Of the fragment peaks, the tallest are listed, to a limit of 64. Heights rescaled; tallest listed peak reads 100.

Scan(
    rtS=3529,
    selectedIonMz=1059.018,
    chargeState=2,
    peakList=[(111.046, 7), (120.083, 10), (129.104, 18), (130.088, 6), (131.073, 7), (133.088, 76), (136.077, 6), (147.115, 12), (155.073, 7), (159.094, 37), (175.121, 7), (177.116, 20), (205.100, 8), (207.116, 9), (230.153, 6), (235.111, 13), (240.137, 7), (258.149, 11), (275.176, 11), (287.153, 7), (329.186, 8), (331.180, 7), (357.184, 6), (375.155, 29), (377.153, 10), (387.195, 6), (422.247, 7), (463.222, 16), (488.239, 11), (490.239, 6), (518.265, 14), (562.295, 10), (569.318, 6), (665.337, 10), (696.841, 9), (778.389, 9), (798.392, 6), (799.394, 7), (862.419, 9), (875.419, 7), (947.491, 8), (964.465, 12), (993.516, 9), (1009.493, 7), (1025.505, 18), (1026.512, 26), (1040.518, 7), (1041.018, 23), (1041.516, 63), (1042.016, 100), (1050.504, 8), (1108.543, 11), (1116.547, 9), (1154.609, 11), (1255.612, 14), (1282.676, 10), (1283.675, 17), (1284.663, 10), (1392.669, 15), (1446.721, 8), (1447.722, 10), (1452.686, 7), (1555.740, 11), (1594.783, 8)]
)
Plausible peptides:
  SFLDVYHFDSQLFNQEK | very high
PTMs: none | Chemical formula: C98H137N23O30 | Monoisotopic mass: 2115.9902 Da | Share of listed intensity explained: 27% | Bond coverage: 10 of 16 | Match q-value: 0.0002 | Protein: DnaD domain protein (MX635_07460, A0AAW8RA45) | Position in protein: 159-175 | Measured neutral mass: 2116.021 Da | Order taken from the database: S1-F2, L3-D4, S10-L12, N14-E16
Peaks accounted for: 147.115 = y1, 518.265 = y4, 665.337 = y5, 993.516 = y8, 1108.543 = y9, 1255.612 = y10, 1392.669 = y11, 696.841 = y11++, 1555.740 = y12, 235.111 = b2, 463.222 = b4, 562.295 = b5, 862.419 = b7, 1009.493 = b8, 129.104 = y1-H2O, 130.088 = y1-NH3, 258.149 = y2-H2O, 387.195 = y3-NH3, 207.116 = a2, 1050.504 = precursor-NH3++, 329.186 = int. SQL, 120.083 = Imm-F, 136.077 = Imm-Y

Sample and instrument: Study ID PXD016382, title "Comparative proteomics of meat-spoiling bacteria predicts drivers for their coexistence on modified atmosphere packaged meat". Sample conditions: material: bacterial cells; medium: meat simulation medium; time: exponential growth phase. The proteins underwent trypsin digestion. Instrument: Q Exactive HF-X (fragmentation by HCD).